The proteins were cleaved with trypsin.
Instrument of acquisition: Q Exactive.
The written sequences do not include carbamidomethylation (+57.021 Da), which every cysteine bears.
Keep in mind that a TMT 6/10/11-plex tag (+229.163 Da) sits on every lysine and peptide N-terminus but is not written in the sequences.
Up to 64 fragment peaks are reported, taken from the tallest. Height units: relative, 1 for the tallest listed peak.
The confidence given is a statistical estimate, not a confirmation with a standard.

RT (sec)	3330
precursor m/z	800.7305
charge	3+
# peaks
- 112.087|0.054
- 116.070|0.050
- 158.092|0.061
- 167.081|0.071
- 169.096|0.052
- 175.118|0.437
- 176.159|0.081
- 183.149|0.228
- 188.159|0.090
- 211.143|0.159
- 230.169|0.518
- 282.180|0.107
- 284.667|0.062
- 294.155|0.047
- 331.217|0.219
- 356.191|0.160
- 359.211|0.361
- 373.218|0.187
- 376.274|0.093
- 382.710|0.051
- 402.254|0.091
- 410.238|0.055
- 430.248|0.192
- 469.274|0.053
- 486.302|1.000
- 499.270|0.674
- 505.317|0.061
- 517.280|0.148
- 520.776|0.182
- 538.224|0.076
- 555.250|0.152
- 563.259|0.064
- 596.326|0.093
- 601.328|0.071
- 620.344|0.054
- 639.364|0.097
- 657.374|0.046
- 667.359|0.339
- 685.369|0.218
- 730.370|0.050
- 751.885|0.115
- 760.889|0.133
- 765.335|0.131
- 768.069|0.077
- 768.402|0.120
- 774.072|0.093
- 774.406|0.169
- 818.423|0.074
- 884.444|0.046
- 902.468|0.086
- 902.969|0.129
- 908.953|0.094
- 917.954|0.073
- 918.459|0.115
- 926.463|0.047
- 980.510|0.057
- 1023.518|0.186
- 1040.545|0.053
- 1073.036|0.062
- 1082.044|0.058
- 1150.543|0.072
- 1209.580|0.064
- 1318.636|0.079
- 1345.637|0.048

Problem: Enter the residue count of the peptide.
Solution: The peptide has 20 residues.

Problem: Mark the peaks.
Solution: y_1 175.118, y_3 373.218, y_4 486.302, y_5 601.328, y_6 730.370, y_9 1040.545, y_9^2+ 520.776, y_15^2+ 818.423, y_17^2+ 902.468, b_1 359.211, b_2 430.248, b_5 765.335, y_1-17 158.092, y_3-17 356.191, y_4-17 469.274, y_8-17 926.463, y_9-17 1023.518, y_11-17 1209.580, y_14-18^2+ 760.889, b_3-98 499.270, b_4-98 596.326, b_5-98 667.359, b_16-98^2+ 908.953, a_1 331.217, a_2 402.254, precursor-98^3+ 768.069, PA internal 169.096, PL-28 internal 183.149, PL internal 211.143, APL internal 282.180, PLAQ internal 410.238, PGRED internal 555.250, imm R-17 112.087, intact tag 230.169, precursor-98^3+ isotope 768.402, y_17^2+ isotope 902.969

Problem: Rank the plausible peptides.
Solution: EAS[+79.9663]PAPLAQGEPGREDLPTR
Match confidence: almost certain